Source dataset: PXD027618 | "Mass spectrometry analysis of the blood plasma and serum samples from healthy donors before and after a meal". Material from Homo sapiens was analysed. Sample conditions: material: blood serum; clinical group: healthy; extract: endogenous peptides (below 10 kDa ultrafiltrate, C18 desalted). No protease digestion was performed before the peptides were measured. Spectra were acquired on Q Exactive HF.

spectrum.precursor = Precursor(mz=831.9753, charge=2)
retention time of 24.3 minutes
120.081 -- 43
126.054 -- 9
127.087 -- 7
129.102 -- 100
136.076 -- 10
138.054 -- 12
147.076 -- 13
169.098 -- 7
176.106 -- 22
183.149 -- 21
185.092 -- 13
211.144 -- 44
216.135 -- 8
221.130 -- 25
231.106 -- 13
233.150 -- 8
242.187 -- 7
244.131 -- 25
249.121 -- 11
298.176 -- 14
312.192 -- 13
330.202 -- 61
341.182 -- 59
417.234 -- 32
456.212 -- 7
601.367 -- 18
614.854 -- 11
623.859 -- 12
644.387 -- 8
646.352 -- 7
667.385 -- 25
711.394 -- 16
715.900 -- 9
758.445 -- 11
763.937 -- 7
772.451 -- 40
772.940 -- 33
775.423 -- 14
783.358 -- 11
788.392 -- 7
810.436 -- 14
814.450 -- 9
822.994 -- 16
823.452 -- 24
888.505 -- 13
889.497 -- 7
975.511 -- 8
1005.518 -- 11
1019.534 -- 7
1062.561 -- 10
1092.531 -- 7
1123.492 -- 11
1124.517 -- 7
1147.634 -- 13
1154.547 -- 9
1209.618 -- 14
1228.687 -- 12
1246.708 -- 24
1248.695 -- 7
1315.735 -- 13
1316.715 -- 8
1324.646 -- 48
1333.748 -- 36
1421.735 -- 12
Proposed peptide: KISSGKSSPFKVSPLT
Est. probability: 99%
Modified residues: none
Theoretical neutral mass: 1661.9352 Da
Error: +0.5 ppm
Matched intensity: 51%
Cleavages seen: 9 of 15
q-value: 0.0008
Protein: Caveolae-associated protein 2 (CAVIN2, O95810)
Protein's organism: Homo sapiens
Neutral mass: 1661.936 Da
Ions assigned: imm. F (120.081) | int PL-CO (183.149) | int SP (185.092) | int PL (211.144) | int KS (216.135) | y2 (233.150) | b2 (242.187) | int SPL (298.176) | b3-NH3 (312.192) | y3 (330.202) | y4 (417.234) | b6 (601.367) | b12-H2O++ (614.854) | b12++ (623.859) | y6 (644.387) | b13++ (667.385) | y14++ (711.394) | b14++ (715.900) | b15-NH3++ (763.937) | b15++ (772.451) | b8 (775.423) | precursor-NH3++ (823.452) | y8 (888.505) | b10 (1019.534) | b11 (1147.634) | b12-H2O (1228.687) | b12 (1246.708) | b13-H2O (1315.735) | b13-NH3 (1316.715) | b13 (1333.748) | y14 (1421.735)